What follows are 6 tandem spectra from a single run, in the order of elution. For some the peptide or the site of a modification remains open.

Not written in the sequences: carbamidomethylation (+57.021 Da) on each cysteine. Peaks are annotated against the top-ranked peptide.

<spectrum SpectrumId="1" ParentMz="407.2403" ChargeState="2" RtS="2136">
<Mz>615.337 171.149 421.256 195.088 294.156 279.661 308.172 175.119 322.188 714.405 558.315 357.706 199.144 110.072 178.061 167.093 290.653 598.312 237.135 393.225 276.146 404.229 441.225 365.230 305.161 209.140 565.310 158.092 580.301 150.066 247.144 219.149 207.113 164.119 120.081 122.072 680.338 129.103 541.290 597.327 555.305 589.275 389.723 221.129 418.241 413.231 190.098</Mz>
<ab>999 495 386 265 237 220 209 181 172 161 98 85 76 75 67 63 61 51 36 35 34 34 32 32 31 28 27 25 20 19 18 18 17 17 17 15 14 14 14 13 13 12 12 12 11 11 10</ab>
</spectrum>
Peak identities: y1+ (175.119), y2+ (322.188), y3+ (421.256), y4+ (558.315), y4++ (279.661), y5+ (615.337), y5++ (308.172), y6+ (714.405), y6++ (357.706), b2+ (199.144), b4+ (393.225), y1-NH3+ (158.092), y2-NH3+ (305.161), y3-NH3+ (404.229), y4-NH3+ (541.290), y5-NH3+ (598.312), a2+ (171.149), a4+ (365.230), int(GH-CO) (167.093), int(GH) (195.088), int(HV-CO) (209.140), int(VF-CO) (219.149), int(HV) (237.135), int(VF) (247.144), int(VGH) (294.156), int(GHVF) (441.225), immonium H (110.072), immonium F (120.081)
Suggested sequence: VVGHVFR
How sure: 99%
Alternative assignments: none
Modified residues: none

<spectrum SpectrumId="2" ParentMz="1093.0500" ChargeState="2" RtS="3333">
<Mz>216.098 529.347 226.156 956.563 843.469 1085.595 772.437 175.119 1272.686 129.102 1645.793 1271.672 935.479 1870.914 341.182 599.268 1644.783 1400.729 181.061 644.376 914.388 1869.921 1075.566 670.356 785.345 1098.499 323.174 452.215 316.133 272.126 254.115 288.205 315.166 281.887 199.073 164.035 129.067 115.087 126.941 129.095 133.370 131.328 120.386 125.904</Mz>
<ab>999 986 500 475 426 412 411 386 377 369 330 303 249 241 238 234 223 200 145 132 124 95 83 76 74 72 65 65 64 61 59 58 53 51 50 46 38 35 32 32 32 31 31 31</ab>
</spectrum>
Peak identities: y1+ (175.119), y2+ (288.205), y4+ (529.347), y5+ (644.376), y6+ (772.437), y7+ (843.469), y8+ (956.563), y9+ (1085.595), y10+ (1271.672), y11+ (1400.729), y13+ (1644.783), y15+ (1869.921), y15++ (935.479), b2+ (216.098), b3+ (315.166), b2-NH3+ (199.073), int(PK) (226.156), int(PKD) (341.182), int(PKDEE) (599.268), int(PKDEEW) (785.345), y10+ iso1 (1272.686), y13+ iso1 (1645.793), y15+ iso1 (1870.914)
Suggested sequence: SQVPKDEEWELAQDQLIR selected as M+1
How sure: 90%
Alternative assignments: none
Modified residues: none | Taxon: Homo sapiens

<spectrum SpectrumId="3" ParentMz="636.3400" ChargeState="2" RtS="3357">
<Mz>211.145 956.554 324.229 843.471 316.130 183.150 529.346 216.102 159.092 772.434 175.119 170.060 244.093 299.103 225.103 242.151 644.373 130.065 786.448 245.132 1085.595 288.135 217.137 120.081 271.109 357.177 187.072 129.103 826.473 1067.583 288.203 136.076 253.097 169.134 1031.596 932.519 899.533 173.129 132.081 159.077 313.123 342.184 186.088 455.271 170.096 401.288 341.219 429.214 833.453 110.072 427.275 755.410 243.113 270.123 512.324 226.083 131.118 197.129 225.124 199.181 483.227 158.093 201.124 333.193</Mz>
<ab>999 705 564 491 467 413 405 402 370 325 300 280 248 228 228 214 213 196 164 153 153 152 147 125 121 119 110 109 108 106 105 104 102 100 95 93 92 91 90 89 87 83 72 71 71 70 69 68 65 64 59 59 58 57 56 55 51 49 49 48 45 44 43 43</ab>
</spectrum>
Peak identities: y1+ (175.119), y2+ (288.203), y3+ (401.288), y4+ (529.346), y5+ (644.373), y6+ (772.434), y7+ (843.471), y8+ (956.554), y9+ (1085.595), b2+ (316.130), b3+ (429.214), y1-NH3+ (158.093), y4-NH3+ (512.324), y6-NH3+ (755.410), y9-H2O+ (1067.583), a2+ (288.135), int(DQL) (357.177), immonium W (159.092)
Suggested sequence: WELAQDQLIR
How sure: 99%
Alternative assignments: none
Modified residues: none | Taxon: Homo sapiens

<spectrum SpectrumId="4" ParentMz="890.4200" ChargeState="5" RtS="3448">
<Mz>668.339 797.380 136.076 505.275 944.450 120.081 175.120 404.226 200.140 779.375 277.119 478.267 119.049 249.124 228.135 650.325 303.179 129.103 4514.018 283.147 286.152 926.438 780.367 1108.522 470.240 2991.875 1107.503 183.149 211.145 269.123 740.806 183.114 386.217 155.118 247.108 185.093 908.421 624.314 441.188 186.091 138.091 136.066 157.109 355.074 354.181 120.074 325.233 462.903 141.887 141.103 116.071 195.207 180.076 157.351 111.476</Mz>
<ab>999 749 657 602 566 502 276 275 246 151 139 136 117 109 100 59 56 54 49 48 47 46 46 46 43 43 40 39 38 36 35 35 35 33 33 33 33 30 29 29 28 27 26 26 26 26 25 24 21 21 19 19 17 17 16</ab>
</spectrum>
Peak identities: y1+ (175.120), y2+ (303.179), y3+ (404.226), y4+ (505.275), y5+ (668.339), y6+ (797.380), y7+ (944.450), y1-H2O+ (157.109), y2-NH3+ (286.152), y3-H2O+ (386.217), y5-H2O+ (650.325), y6-H2O+ (779.375), y7-H2O+ (926.438), int(PL-CO) (183.149), int(PL) (211.145), int(GLG) (228.135), int(FE-CO) (249.124), int(FE) (277.119), immonium F (120.081), immonium Y (136.076)
Suggested sequence: LGTNQCLDVGENNRGGKPLIMYSCHGLGGNQYFEYTTQR
How sure: 60%
Alternative assignments: something unlisted (40%)

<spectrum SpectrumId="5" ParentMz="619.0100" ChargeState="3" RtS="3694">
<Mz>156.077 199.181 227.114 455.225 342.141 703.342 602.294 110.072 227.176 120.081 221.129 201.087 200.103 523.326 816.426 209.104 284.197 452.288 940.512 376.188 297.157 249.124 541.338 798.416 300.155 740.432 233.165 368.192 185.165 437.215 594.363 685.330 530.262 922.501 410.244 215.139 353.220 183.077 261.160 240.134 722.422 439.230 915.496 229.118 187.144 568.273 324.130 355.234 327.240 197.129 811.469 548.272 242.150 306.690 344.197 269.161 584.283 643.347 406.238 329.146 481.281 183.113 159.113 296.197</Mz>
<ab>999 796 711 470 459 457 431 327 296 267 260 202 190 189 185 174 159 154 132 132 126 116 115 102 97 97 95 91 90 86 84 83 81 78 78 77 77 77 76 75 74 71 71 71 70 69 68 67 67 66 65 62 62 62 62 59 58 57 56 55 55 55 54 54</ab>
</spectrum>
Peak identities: y1+ (156.077), y2+ (227.114), y3+ (342.141), y4+ (455.225), y5+ (602.294), y6+ (703.342), y7+ (816.426), y8+ (915.496), y2-H2O+ (209.104), y3-H2O+ (324.130), y4-H2O+ (437.215), y5-H2O+ (584.283), y6-H2O+ (685.330), y7-H2O+ (798.416), int(IT-CO) (187.144), int(IT-H2O) (197.129), int(GAA) (200.103), int(IT) (215.139), int(TF-CO) (221.129), int(LD) (229.118), int(FL-CO) (233.165), int(TF) (249.124), int(FL) (261.160), int(LDA) (300.155), int(FLD) (376.188), immonium H (110.072), immonium F (120.081)
Suggested sequence: LRGAAASKGQVITFLDAH
How sure: 90%
Alternative assignments: none
Modified residues: none | Taxon: Homo sapiens

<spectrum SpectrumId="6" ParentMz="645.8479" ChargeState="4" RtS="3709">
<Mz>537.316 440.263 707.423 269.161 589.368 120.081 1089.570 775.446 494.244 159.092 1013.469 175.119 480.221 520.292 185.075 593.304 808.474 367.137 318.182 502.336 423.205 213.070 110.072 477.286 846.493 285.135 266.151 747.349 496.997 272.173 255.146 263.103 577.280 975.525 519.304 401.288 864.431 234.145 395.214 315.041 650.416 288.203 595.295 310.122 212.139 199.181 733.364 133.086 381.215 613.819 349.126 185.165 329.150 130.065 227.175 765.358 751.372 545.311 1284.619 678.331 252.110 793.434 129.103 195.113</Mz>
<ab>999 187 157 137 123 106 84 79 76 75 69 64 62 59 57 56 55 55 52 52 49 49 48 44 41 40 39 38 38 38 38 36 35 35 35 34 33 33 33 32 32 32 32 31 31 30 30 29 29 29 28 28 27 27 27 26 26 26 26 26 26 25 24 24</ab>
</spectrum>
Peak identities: y1+ (175.119), y2+ (288.203), y3+ (401.288), y4+ (502.336), y5+ (589.368), y6+ (775.446), y8+ (975.525), y9+ (1089.570), immonium F (120.081), immonium W (159.092)
Suggested sequence: DNLPRTSVIIAFYNEAWSTLLR selected as M+1
How sure: 90%
Alternative assignments: none
Modified residues: none | Taxon: Homo sapiens

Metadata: Sample: Homo sapiens. The technique used to fragment the peptides was HCD.